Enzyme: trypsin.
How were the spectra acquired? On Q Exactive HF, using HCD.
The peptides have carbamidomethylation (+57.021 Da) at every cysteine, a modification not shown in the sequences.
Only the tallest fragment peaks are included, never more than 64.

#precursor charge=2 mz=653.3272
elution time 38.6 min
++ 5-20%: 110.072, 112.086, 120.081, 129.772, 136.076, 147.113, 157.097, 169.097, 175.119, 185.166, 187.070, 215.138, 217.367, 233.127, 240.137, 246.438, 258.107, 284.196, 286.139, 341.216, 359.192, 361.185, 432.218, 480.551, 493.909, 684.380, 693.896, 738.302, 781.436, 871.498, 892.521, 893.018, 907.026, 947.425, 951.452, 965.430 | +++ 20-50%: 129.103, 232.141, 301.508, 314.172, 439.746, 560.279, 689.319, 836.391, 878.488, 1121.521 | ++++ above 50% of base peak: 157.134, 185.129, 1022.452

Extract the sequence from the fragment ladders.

With a charge of 2+, the precursor at m/z 653.3272 amounts to 1304.640 Da as a neutral molecule.

The y ladder begins at 19.018 (water plus a proton) and is read from the C-terminus:
y1 175.119: +156.101 = R
y2 232.141: +57.022 = G
y3 361.185: +129.044 = E
y4 432.218: +71.033 = A
y5 560.279: +128.061 = Q
y6 689.319: +129.040 = E
y7 836.391: +147.072 = F
y8 965.430: +129.039 = E
y9 1022.452: +57.022 = G
y10 1121.521: +99.069 = V
MH+ exceeds the last y ion by 184.13, corresponding to possibly A + L/I

b series, read from the N-terminus, beginning at a proton (1.007):
b2 185.129: +184.122 = possibly A + L/I
b3 284.196: +99.067 = V
b4 341.216: +57.020 = G

Sequence with mass gaps: (184.122 Da)VGEFEQAEGR.

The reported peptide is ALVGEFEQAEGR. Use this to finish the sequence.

184.122: AL, 184.121 by calculation
Whole peptide: calculated 1304.636 Da, measured 1304.640.

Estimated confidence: 0.99
Matched peaks:
112.086	R-17 immonium
120.081	F immonium
129.103	internal VG-28
157.097	internal VG
157.134	a2
175.119	y1
185.129	b2
187.070	internal GE
232.141	y2
258.107	internal EQ
284.196	b3
286.139	internal VGE
341.216	b4
361.185	y3
432.218	y4
560.279	y5
689.319	y6
836.391	y7
947.425	y8-18
965.430	y8
1022.452	y9
1121.521	y10